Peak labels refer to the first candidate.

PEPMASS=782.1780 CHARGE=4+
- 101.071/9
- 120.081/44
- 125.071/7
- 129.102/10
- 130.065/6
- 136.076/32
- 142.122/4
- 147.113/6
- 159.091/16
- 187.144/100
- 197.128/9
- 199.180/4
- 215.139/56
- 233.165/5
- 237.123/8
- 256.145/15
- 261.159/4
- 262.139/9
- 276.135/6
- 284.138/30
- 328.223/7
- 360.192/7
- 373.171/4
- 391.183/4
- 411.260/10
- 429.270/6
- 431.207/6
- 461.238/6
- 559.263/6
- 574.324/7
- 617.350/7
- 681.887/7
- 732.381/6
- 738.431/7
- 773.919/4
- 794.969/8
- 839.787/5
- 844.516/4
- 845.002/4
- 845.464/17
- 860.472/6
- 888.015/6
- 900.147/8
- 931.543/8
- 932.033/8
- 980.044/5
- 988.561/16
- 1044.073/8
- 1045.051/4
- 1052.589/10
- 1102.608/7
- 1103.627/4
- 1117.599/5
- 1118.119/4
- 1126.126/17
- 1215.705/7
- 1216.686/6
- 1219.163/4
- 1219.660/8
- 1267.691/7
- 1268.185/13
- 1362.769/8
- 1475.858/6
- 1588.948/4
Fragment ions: 147.113 -> y1 | 262.139 -> y2 | 391.183 -> y3 | 617.350 -> y5 | 732.381 -> y6 | 860.472 -> y7 | 988.561 -> y8 | 1102.608 -> y9 | 1215.705 -> y10 | 1362.769 -> y11 | 681.887 -> y11 2+ | 1475.858 -> y12 | 738.431 -> y12 2+ | 1588.948 -> y13 | 794.969 -> y13 2+ | 844.516 -> y14 2+ | 888.015 -> y15 2+ | 931.543 -> y16 2+ | 1052.589 -> y18 2+ | 1126.126 -> y19 2+ | 1219.163 -> y20 2+ | 1267.691 -> y21 2+ | 845.464 -> y21 3+ | 215.139 -> b2 | 328.223 -> b3 | 429.270 -> b4 | 129.102 -> y1-H2O | 373.171 -> y3-H2O | 980.044 -> y17-NH3 2+ | 1044.073 -> y18-NH3 2+ | 1117.599 -> y19-NH3 2+ | 197.128 -> b2-H2O | 411.260 -> b4-H2O | 574.324 -> b5-H2O | 187.144 -> a2 | 233.165 -> internal LF-CO | 256.145 -> internal PW-CO | 261.159 -> internal LF | 276.135 -> internal FQ | 284.138 -> internal PW | 431.207 -> internal PWF | 101.071 -> imm. Q | 120.081 -> imm. F | 136.076 -> imm. Y | 159.091 -> imm. W | 1219.660 -> y20 2+ isotope | 1268.185 -> y21 2+ isotope
Putative peptide: TIITYPWFQNSSVILFLNKKDLLEDK
Probability correct: 99%
Formula: C148H229N33O41
Calculated mass: 3124.6849 Da
Mass error: -0.6 ppm
Backbone bonds with an ion: 22 of 25
From protein: Guanine nucleotide-binding protein subunit alpha-11 (Gna11, P21278)
Organism: Mus musculus
Observed mass: 3124.683 Da

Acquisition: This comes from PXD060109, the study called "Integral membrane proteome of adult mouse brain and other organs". Organism: Mus musculus. Recorded for this sample: genotype: wild type; material: intestine; extract: integral membrane fraction (carbonate-extracted); time: adult. The enzyme used for digestion was trypsin.